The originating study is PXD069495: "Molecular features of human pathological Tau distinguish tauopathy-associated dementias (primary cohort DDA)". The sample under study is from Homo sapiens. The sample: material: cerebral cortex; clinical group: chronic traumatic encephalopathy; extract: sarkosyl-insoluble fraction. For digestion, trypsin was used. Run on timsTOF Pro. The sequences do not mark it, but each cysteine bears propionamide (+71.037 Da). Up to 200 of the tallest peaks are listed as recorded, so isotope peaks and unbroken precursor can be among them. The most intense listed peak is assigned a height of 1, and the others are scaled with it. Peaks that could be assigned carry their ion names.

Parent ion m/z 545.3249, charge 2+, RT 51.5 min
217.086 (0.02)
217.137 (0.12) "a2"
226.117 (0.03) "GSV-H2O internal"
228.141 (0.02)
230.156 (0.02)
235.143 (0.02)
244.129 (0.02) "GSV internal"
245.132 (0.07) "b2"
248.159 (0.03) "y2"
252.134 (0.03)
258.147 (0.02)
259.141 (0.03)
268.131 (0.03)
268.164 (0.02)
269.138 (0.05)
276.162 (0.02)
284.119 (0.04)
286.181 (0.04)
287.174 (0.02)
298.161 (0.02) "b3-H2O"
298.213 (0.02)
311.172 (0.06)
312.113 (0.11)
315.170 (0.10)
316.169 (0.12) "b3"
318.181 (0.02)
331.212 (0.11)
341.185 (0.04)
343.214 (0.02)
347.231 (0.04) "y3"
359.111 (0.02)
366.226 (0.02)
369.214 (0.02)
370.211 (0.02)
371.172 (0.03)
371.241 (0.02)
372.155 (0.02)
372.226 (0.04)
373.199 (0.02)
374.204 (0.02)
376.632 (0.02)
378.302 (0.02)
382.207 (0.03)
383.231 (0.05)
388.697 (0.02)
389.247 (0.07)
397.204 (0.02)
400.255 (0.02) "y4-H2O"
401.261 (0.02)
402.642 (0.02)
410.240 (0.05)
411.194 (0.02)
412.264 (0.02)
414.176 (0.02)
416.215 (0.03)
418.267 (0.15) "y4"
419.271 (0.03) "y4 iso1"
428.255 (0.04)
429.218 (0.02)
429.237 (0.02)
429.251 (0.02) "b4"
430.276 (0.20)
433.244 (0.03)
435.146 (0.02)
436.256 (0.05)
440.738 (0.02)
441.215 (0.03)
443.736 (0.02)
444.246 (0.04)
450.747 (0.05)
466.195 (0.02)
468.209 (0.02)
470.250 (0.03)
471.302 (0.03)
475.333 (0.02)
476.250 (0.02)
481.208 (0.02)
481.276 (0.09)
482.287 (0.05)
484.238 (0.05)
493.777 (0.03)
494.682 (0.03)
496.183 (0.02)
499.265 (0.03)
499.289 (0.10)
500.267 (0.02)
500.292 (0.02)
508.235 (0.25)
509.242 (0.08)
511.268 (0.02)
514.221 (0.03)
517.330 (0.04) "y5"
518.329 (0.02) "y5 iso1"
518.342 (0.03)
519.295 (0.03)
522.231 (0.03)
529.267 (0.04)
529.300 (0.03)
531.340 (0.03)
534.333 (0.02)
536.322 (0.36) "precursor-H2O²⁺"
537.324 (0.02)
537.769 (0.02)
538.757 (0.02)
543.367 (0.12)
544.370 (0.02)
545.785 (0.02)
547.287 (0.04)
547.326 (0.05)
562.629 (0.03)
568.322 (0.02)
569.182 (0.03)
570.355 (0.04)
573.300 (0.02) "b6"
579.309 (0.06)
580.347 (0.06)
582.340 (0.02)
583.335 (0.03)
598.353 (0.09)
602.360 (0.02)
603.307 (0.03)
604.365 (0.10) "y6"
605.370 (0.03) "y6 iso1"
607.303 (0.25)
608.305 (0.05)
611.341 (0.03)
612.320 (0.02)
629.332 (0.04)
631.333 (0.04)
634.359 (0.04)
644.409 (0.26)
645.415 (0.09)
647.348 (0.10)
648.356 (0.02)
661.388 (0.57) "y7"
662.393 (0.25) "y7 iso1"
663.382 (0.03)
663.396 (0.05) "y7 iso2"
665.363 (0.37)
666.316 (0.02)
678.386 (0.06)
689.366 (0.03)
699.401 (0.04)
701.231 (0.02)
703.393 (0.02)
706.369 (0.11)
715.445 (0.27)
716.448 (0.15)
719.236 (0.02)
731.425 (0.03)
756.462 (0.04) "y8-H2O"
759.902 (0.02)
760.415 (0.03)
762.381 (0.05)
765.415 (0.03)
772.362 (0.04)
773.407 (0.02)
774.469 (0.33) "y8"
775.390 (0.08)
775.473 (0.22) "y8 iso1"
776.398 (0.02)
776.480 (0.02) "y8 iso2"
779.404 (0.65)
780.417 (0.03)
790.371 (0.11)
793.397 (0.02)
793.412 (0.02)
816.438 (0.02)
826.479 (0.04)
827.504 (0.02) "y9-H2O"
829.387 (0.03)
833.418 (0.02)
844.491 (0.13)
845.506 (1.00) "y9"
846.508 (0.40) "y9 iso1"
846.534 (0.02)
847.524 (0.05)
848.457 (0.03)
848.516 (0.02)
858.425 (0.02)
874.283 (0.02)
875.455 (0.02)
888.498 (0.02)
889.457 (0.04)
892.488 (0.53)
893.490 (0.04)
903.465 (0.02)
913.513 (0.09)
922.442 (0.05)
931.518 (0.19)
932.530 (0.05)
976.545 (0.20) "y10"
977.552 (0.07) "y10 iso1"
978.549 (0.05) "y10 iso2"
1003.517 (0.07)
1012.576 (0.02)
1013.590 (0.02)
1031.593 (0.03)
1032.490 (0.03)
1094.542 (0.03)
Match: LMALGSVAVTK [confident, 99%]
Elemental formula: C48H88N12O14S; Monoisotopic mass: 1088.6264 Da; Backbone bonds with an ion: 9 of 10; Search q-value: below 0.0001; Cleavage: one end was not made by the enzyme; Order not fixed by the main ion series: T10-K11